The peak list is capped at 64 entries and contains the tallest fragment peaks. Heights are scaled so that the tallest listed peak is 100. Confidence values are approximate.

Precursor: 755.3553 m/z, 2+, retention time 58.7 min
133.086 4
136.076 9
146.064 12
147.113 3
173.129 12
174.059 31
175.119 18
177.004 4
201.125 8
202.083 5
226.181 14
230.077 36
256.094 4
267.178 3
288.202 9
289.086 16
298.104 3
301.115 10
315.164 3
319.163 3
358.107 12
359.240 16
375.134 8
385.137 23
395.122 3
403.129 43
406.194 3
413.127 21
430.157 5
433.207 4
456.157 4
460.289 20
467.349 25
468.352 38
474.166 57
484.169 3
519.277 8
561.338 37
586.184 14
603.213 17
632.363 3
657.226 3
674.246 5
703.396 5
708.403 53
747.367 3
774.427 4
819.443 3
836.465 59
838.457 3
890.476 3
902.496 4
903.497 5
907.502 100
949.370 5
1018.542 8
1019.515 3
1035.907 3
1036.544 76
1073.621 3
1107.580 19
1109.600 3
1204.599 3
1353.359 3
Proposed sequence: [Acetyl]-MDNAEAQFTTALR
Certainty: 99%
Modifications: acetylation on the N-terminus | Mass error: +2.1 ppm | Explained intensity: 74% | Bond coverage: 12 of 12 | Protein match: MAU2 chromatid cohesion factor homolog (MAU2, Q9Y6X3) | Location: 395-407 | Organism: Homo sapiens | Observed mass: 1508.696 Da
Annotated peaks: 146.064 = a1; 174.059 = b1; 175.119 = y1; 202.083 = int. DN-CO; 230.077 = int. DN; 288.202 = y2; 289.086 = b2; 301.115 = int. DNA; 359.240 = y3; 375.134 = a3; 403.129 = b3; 430.157 = int. DNAE; 456.157 = b4-H2O; 460.289 = y4; 474.166 = b4; 561.338 = y5; 586.184 = b5-NH3; 603.213 = b5; 657.226 = b6-NH3; 674.246 = b6; 708.403 = y6; 819.443 = y7-NH3; 836.465 = y7; 890.476 = y8-NH3; 907.502 = y8; 949.370 = b8; 1018.542 = y9-H2O; 1019.515 = y9-NH3; 1036.544 = y9; 1107.580 = y10; 1204.599 = y11-NH3

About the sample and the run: This one is from Homo sapiens. The technique used to fragment the peptides was HCD.